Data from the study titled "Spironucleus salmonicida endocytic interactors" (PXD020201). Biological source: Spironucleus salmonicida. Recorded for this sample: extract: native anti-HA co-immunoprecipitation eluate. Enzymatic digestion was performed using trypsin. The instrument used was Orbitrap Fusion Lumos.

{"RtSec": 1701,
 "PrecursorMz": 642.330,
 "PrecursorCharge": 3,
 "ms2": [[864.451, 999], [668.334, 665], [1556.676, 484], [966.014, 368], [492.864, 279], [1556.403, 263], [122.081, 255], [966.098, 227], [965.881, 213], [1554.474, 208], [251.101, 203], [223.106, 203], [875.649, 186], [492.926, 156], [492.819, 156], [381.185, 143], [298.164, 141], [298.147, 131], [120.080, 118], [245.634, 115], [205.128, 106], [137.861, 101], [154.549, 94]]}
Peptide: SYVLAGNVQEPVFTTGSR (60%)
Precursor neutral mass: 1923.968 Da
Peaks accounted for:
120.08,Imm-F
223.11,a2
251.10,b2
668.33,y6
864.45,y8